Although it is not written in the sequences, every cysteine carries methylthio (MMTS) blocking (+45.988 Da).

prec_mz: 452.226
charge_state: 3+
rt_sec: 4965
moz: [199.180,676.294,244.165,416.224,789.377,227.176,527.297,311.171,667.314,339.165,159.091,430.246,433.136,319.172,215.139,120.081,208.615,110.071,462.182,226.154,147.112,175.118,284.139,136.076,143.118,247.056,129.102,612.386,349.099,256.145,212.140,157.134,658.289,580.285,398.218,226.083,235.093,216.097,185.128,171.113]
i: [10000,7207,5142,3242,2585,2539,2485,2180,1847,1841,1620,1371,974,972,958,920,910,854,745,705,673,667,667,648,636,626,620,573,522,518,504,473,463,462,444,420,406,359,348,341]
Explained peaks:
175.118  y1
580.285  y4
667.314  y5
185.128  b2
157.134  a2
136.076  immonium Y
Match: IAICGAISQYNR, 0.90
PTMs: only the fixed ones
Calculated mass: 1353.6533 Da
Order not fixed by the main ion series: I1-A2, I3-I7, Q9-N11

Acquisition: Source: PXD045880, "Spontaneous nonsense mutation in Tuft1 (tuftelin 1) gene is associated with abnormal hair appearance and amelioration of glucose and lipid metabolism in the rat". The biological source of the sample is Rattus norvegicus. The digesting enzyme was trypsin. Acquired on Orbitrap Exploris 480 with HCD.